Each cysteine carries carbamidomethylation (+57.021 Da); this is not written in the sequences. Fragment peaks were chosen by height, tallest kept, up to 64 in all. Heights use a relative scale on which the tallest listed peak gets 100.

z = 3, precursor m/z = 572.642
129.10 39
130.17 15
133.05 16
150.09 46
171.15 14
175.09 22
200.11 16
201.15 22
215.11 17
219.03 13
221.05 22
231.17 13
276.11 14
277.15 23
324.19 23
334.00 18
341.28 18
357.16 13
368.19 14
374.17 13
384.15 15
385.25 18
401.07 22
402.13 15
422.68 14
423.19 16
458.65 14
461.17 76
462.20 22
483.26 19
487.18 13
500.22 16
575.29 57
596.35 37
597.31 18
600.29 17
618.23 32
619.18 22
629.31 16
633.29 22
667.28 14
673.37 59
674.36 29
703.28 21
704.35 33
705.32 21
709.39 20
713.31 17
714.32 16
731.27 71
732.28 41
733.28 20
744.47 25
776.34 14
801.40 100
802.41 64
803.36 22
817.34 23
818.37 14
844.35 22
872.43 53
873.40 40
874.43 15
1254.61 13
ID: M(+15.99)ADLGGGLLAGAVLSAQR
Confidence: high, 99%
PTMs: oxidation on M1 | Formula: C72H126N22O24S | Intensity explained: 47% | Bonds covered: 11 of 17 | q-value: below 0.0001 | Taxon: Trichodesmium erythraeum | Precursor neutral mass: 1714.904 Da
Fragment assignments:
129.10 39 ?
130.17 15 ?
133.05 16 ?
150.09 46 ?
171.15 14 ?
175.09 22 y1
200.11 16 ?
201.15 22 ?
215.11 17 ?
219.03 13 b2
221.05 22 ?
231.17 13 y4²⁺
276.11 14 ?
277.15 23 ?
324.19 23 ?
334.00 18 b3
341.28 18 ?
357.16 13 y3-NH3
368.19 14 ?
374.17 13 y3
384.15 15 ?
385.25 18 ?
401.07 22 ?
402.13 15 ?
422.68 14 ?
423.19 16 b9²⁺
458.65 14 b10²⁺
461.17 76 y4
462.20 22 y4 13C
483.26 19 ?
487.18 13 ?
500.22 16 ?
575.29 57 ?
596.35 37 ?
597.31 18 ?
600.29 17 b7-H2O
618.23 32 b7
619.18 22 ?
629.31 16 ?
633.29 22 ?
667.28 14 ?
673.37 59 y6
674.36 29 y6 13C
703.28 21 a8
704.35 33 ?
705.32 21 ?
709.39 20 ?
713.31 17 b8-H2O
714.32 16 ?
731.27 71 b8
732.28 41 b8 13C
733.28 20 ?
744.47 25 y7
776.34 14 ?
801.40 100 y8
802.41 64 y8 13C
803.36 22 ?
817.34 23 ?
818.37 14 ?
844.35 22 b9
872.43 53 y9
873.40 40 ?
874.43 15 ?
1254.61 13 ?

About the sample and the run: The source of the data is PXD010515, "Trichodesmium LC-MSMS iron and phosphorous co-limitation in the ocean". The sample analysed here came from Trichodesmium erythraeum IMS101. The sample: strain: IMS101. The proteins underwent trypsin digestion. The experiment used Orbitrap Fusion as its mass spectrometer. Fragment m/z values are accurate only to about 0.5.